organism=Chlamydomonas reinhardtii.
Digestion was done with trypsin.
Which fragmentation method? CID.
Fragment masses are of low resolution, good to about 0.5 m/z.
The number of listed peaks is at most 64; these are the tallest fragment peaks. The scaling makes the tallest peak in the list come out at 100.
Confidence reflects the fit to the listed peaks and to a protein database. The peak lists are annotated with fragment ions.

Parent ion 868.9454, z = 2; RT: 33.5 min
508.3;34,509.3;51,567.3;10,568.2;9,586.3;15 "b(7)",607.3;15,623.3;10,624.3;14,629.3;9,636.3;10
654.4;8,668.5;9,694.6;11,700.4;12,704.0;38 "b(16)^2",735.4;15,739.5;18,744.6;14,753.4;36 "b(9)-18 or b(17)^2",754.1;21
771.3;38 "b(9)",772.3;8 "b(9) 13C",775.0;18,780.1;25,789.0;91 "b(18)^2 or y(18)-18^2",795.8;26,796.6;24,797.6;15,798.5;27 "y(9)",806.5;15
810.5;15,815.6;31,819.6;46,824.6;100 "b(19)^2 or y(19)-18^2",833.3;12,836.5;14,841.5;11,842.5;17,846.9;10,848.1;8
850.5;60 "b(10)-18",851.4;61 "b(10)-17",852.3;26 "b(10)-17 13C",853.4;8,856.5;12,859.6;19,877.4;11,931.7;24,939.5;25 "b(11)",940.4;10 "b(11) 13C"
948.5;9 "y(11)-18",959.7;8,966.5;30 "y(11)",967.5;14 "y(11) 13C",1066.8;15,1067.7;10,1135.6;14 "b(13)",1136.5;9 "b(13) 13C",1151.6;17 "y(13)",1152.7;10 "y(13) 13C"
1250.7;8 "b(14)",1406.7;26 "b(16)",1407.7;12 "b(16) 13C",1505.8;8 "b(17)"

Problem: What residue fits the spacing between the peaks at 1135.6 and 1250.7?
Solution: The interval measures 115.1 and matches aspartate (D), residue mass 115.0.

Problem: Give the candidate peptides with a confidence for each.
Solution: AAEGDAAGKPAPVDGVVAAA, probability 0.99

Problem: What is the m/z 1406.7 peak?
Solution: The peak at m/z 1406.7 is assigned to b(16), which represents the first 16 residues (AAEGDAAGKPAPVDGV), charge 1+.

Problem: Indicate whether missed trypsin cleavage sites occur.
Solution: It has none.

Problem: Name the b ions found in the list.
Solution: b7, b9, b11, b13, b14, b16 and b17.